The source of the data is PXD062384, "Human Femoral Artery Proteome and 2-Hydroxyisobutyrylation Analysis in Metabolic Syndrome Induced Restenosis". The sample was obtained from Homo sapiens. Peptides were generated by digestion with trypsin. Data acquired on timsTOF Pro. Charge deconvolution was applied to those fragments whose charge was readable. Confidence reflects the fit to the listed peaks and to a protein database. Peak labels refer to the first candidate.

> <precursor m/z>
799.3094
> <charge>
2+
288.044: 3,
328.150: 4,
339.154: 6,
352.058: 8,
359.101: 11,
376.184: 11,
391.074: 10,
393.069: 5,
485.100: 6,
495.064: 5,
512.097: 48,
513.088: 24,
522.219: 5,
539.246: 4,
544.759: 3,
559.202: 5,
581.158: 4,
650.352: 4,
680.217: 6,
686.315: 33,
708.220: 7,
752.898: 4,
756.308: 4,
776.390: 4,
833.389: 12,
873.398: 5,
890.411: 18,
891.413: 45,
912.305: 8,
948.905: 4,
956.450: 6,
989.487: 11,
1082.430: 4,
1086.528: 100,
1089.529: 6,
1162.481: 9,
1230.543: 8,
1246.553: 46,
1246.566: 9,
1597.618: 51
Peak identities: b2 = 352.058 | y3 = 376.184 | b3 = 512.097 | y4-NH3 = 522.219 | y4 = 539.246 | y5 = 686.315 | b5 = 708.220 | y6 = 833.389 | y7 = 890.411 | b7 = 912.305 | y8 = 989.487 | y9 = 1086.528 | y10 = 1246.553 | precursor = 1597.618
Interpretation: C[Cysteinyl]EC[Carbamidomethyl]PVGFFYNDK
Certainty: fairly high, 90%
Not ruled out: none close
PTMs: cysteinylation on C1 and carbamidomethylation on C3; Share of listed intensity explained: 64%; Protein: Fibrillin-1 (FBN1, P35555); Protein positions: 1791-1802; Species: Homo sapiens; Observed mass: 1596.604 Da; Order not shown by the fragments: C1-E2, N10-K12